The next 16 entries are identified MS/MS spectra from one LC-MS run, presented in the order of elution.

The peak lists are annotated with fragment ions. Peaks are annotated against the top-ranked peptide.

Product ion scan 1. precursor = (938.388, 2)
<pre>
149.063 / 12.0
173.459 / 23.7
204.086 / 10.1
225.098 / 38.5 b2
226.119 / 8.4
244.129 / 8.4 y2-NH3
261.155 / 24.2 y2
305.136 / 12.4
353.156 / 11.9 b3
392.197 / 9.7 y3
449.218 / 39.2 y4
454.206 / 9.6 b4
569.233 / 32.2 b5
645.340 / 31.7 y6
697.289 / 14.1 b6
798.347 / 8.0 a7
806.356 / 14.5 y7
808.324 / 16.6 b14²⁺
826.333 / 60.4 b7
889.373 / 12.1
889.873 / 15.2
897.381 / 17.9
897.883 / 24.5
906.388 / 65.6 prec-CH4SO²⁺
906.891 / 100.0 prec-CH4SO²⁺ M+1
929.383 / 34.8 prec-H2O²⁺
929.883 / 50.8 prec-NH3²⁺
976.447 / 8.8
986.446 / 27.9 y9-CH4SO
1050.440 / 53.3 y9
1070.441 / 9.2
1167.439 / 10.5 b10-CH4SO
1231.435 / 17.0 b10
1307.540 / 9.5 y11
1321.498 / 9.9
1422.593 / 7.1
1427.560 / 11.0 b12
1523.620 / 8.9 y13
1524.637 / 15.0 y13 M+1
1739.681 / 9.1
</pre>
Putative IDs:
1. HSQTDQEPM[+15.9949]C[+58.0055]PVGMNK, 90%
Measured neutral mass: 1874.761 Da

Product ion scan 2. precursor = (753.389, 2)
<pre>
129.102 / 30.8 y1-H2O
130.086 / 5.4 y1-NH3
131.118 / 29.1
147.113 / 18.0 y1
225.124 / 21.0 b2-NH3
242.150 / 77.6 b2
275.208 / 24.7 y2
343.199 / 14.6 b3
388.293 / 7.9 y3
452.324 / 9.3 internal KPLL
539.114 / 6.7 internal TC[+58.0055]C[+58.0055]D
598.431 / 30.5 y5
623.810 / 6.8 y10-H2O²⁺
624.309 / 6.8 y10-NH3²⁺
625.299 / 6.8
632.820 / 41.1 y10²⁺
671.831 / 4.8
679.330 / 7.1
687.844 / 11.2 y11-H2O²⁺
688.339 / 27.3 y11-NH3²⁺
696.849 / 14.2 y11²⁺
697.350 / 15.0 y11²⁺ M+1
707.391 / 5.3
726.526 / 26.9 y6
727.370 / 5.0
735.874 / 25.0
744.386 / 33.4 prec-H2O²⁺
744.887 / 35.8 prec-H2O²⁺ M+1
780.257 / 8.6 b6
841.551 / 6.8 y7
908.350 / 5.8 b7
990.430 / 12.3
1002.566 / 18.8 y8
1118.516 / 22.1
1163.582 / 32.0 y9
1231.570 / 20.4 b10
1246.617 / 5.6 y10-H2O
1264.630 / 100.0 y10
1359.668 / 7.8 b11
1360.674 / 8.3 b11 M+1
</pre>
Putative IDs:
1. LQTC[+58.0055]C[+58.0055]DKPLLKK, 90%
Measured neutral mass: 1504.763 Da

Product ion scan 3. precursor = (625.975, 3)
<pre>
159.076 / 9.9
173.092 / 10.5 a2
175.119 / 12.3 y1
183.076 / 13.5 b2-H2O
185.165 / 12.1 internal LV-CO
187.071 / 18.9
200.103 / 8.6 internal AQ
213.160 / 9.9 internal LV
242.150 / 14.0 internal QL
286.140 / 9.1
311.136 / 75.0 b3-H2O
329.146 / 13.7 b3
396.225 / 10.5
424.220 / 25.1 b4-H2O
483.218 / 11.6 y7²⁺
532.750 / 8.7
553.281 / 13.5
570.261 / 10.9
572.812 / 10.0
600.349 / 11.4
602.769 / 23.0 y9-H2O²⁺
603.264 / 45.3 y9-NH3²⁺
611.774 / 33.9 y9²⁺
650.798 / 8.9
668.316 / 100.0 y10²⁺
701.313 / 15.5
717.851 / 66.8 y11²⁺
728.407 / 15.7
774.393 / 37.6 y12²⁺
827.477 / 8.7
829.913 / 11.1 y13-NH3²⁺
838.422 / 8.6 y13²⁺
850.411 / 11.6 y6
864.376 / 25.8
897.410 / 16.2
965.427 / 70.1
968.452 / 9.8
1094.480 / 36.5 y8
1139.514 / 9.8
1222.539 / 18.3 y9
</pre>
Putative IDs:
1. EAQLVIQEDEEC[+58.0055]KKR, 90%
Measured neutral mass: 1874.903 Da

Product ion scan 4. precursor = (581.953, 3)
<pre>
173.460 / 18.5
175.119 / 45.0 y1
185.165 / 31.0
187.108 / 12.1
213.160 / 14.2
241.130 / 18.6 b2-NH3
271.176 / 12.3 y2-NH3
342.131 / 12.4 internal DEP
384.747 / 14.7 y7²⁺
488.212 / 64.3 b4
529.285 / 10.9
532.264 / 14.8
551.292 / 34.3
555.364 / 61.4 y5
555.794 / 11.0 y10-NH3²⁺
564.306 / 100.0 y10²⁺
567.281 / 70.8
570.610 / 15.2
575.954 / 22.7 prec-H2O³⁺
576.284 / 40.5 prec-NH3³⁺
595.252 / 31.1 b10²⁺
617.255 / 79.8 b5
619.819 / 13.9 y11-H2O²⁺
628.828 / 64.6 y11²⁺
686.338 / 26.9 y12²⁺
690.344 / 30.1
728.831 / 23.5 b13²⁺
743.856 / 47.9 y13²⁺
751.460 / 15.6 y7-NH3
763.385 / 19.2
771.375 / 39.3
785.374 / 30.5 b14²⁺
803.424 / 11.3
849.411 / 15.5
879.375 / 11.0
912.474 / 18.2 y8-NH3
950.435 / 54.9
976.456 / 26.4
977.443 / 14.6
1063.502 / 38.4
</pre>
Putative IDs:
1. TRDDEPTC[+58.0055]GRPLGIR, 90%
Measured neutral mass: 1742.837 Da

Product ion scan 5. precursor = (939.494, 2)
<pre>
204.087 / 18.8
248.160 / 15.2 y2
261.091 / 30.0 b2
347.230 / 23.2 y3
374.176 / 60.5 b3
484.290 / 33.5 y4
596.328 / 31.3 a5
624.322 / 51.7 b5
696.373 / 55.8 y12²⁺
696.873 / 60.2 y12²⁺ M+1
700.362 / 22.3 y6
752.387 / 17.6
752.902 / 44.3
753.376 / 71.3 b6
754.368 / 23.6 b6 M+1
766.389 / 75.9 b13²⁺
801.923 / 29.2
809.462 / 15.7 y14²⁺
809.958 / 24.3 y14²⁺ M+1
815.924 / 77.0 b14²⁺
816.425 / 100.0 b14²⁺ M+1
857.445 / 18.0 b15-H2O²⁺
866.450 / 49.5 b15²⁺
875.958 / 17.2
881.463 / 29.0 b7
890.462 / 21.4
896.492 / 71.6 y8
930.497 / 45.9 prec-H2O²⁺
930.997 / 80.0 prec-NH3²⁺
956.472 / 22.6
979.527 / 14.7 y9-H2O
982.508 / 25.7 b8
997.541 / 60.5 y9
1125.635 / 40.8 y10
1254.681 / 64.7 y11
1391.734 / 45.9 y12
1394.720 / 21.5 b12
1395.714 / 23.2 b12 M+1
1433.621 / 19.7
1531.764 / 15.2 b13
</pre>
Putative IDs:
1. VC[+58.0055]LLHEKTPVSEHVTK, 90%
Measured neutral mass: 1876.973 Da

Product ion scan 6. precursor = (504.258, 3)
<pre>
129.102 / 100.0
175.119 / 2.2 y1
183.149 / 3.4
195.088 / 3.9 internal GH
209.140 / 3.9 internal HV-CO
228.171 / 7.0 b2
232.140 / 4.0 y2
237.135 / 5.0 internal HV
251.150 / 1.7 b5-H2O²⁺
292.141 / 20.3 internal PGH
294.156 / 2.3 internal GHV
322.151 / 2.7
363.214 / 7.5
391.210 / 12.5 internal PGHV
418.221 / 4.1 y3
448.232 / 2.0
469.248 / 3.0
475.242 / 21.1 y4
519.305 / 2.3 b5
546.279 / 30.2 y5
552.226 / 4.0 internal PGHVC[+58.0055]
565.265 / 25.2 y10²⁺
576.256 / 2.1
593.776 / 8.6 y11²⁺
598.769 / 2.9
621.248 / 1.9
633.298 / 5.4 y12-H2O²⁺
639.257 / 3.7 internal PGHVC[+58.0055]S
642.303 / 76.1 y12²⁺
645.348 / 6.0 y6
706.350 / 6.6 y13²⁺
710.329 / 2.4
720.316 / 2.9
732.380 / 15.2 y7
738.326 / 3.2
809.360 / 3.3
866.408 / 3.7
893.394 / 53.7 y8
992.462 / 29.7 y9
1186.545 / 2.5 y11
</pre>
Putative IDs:
1. VKPGHVC[+58.0055]SVAGWGR, 90%
Measured neutral mass: 1509.752 Da

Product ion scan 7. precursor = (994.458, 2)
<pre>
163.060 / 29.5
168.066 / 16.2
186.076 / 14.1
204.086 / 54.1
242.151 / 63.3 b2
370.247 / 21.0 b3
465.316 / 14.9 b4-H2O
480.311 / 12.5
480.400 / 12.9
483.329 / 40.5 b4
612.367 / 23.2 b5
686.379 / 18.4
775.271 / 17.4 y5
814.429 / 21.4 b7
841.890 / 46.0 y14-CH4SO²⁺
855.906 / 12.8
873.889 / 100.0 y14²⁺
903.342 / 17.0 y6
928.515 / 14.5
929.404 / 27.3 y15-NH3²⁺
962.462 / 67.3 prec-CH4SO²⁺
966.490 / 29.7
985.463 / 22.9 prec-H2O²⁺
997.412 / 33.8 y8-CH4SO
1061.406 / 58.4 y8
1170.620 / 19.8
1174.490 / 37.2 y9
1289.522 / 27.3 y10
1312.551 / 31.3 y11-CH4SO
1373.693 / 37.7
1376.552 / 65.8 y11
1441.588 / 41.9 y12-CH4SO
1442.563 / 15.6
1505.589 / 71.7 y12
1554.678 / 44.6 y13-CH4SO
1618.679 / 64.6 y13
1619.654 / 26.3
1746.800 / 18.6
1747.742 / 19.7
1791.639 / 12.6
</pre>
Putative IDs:
1. IQKLESDISAQM[+15.9949]EYC[+58.0055]R, 90%
Measured neutral mass: 1986.901 Da

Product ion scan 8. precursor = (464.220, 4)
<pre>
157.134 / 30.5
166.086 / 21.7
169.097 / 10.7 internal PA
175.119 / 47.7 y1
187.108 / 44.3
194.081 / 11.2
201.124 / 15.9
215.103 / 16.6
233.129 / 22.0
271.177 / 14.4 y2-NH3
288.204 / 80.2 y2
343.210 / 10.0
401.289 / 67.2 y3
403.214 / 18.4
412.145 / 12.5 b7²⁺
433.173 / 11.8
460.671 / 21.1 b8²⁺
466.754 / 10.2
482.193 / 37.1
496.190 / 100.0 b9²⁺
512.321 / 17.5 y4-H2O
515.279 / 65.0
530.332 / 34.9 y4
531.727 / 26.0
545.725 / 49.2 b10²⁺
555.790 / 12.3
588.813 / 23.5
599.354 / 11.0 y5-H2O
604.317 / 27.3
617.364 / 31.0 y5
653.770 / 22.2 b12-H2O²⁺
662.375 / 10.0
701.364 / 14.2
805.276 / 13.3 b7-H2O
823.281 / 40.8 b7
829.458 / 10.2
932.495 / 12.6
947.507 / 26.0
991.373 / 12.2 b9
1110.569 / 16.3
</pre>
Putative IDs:
1. ADNC[+58.0055]HSHPAVFSEILR, 90%
Measured neutral mass: 1852.851 Da

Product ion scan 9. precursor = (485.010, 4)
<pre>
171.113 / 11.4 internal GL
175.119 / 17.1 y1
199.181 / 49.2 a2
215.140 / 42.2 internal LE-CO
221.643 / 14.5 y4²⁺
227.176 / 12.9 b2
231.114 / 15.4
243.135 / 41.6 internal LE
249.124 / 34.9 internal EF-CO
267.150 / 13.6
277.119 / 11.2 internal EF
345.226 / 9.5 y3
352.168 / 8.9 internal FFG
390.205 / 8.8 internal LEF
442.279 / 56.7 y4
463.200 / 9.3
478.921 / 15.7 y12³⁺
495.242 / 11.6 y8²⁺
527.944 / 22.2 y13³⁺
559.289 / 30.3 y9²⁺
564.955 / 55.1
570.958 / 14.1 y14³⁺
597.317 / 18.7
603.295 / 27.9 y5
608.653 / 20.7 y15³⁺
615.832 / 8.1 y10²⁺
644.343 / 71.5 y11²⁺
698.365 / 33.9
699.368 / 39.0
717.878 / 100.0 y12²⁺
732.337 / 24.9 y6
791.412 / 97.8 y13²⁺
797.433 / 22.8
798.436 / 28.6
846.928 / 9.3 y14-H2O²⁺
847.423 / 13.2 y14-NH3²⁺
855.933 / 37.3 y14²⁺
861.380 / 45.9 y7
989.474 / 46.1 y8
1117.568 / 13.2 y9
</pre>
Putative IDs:
1. ILEFFGLKKEEC[+58.0055]PAVR, 90%
Measured neutral mass: 1936.011 Da

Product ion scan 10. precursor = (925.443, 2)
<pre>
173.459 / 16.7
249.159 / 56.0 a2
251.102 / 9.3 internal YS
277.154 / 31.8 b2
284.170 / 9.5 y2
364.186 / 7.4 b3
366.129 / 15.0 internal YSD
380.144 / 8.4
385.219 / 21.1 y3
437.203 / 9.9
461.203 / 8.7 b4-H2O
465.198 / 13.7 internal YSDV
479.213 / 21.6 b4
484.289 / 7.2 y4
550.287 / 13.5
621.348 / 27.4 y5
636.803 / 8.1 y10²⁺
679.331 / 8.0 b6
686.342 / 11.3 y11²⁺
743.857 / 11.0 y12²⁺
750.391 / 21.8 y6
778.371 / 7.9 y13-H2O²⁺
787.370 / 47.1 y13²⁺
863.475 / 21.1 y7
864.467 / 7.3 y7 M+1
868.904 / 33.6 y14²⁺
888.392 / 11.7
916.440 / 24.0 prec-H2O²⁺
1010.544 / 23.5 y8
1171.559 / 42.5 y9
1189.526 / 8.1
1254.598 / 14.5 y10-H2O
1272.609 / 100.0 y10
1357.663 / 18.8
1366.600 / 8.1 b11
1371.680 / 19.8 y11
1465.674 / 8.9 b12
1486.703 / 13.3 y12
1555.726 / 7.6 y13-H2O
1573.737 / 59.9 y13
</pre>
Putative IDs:
1. IYSDVTC[+58.0055]FLEHVTHK, 90%
Measured neutral mass: 1848.871 Da

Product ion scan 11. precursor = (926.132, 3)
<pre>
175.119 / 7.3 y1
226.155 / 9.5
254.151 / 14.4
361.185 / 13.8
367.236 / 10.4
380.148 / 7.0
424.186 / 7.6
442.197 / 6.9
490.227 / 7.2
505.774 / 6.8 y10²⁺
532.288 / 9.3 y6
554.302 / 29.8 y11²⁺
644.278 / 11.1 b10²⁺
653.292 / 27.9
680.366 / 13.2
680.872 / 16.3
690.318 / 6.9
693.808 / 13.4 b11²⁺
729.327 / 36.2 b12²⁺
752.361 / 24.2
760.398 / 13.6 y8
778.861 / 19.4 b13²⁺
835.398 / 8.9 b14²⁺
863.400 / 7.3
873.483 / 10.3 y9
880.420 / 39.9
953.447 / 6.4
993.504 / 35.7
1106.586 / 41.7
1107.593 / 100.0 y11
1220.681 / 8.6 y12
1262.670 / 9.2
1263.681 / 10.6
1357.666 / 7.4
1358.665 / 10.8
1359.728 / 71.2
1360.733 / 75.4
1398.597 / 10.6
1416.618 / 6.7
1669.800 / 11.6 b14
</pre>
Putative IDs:
1. KTC[+58.0055]EEHQLC[+58.0055]VVAVLPHILDTGAAGR, 90%
Measured neutral mass: 2775.374 Da

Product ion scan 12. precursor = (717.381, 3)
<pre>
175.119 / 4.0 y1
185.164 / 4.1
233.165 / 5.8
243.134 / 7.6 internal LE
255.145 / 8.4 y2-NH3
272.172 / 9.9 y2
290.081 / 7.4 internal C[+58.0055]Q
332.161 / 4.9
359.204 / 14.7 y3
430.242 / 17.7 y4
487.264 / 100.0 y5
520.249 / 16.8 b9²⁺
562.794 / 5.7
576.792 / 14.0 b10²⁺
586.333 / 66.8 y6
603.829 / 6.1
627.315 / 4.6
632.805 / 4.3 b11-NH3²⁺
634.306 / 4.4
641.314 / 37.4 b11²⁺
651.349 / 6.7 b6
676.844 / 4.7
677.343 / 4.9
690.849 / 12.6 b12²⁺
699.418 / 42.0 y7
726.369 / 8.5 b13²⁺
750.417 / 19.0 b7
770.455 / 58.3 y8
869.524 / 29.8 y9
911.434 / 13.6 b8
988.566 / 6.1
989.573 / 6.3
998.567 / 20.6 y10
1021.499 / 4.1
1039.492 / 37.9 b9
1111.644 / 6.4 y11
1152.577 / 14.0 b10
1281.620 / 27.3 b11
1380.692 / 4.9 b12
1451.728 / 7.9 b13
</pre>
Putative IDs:
1. LLHTADVC[+58.0055]QLEVALVGASPR, 90%
Measured neutral mass: 2149.121 Da

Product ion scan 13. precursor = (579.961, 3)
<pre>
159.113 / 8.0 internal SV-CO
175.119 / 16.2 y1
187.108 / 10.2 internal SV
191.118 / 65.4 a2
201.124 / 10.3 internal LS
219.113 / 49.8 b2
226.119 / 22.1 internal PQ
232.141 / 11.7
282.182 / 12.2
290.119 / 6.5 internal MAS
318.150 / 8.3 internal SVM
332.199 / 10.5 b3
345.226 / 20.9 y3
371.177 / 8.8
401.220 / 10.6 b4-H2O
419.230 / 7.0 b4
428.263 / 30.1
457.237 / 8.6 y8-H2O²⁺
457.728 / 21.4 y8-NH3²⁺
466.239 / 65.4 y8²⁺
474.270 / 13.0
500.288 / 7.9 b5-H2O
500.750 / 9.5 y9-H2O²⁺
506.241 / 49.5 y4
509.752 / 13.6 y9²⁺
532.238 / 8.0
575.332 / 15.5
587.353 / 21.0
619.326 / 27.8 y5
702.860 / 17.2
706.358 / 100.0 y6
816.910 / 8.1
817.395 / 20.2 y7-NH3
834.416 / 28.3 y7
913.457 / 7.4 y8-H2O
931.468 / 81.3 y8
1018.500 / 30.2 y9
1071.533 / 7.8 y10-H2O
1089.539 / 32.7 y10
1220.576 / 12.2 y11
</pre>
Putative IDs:
1. AFLSVMASPQSLC[+58.0055]GLR, 90%
Measured neutral mass: 1736.861 Da

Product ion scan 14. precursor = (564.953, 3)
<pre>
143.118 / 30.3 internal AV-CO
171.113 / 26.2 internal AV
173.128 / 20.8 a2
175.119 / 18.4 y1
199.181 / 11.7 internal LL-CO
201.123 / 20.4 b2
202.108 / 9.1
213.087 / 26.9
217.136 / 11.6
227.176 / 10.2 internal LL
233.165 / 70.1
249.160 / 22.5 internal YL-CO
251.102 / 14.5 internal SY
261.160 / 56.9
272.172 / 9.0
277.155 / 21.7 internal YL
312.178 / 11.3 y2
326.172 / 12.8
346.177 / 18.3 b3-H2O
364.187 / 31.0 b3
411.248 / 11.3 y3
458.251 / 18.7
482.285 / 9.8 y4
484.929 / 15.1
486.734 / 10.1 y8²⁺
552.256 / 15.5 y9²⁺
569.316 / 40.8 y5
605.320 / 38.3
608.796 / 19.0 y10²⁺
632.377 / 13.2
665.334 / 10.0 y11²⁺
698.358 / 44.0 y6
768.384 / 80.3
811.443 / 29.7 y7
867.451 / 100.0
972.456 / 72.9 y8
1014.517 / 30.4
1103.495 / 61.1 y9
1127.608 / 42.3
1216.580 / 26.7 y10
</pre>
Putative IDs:
1. LSYLLMC[+58.0055]LESAVHR, 90%
Measured neutral mass: 1691.837 Da

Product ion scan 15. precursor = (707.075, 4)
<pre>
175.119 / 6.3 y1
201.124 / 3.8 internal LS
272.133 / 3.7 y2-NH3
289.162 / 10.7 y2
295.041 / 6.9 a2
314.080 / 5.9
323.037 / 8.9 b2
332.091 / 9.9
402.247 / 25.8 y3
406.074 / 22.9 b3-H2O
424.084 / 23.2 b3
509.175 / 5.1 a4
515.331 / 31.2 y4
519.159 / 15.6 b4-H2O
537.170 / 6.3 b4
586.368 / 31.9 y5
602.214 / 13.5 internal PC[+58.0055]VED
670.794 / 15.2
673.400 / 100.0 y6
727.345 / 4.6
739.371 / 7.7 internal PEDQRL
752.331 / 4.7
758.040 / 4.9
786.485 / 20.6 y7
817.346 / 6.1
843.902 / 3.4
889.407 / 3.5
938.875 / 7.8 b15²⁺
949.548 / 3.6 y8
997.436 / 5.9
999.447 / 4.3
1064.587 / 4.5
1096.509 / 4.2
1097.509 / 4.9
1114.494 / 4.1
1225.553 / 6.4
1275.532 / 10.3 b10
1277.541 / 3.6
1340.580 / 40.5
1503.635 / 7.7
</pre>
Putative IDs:
1. C[+58.0055]C[+58.0055]TLPEDQRLPC[+58.0055]VEDYLSAILNR, 90%
Measured neutral mass: 2824.271 Da

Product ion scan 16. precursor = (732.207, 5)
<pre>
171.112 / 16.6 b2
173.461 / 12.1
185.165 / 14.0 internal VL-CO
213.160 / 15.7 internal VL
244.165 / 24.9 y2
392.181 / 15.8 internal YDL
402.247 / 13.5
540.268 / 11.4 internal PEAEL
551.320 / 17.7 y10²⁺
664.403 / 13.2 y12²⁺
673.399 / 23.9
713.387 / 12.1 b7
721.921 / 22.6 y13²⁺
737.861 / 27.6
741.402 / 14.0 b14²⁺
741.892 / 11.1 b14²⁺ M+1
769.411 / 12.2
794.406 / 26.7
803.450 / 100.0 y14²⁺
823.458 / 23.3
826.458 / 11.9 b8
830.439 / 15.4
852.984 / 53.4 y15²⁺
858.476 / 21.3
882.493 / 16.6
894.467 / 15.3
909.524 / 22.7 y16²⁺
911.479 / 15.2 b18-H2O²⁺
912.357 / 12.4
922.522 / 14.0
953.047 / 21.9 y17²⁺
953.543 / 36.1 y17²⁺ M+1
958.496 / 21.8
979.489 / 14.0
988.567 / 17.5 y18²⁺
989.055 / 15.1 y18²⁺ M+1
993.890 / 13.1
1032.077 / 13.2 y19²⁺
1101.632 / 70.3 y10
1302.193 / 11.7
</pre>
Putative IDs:
1. AVDQSVLLTKPEAELSASLVYDLLPVKDLTGFPK, 90%
Mods: none; Bonds covered: 14 of 33; Measured neutral mass: 3655.999 Da

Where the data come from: The biological source of the sample is Mus musculus. Recorded for this sample: material: placental extracellular vesicles; time: embryonic day 10.5; extract: size exclusion chromatography EVs, gel band. Proteins were subjected to digestion with trypsin. The measurements were made on Orbitrap Fusion.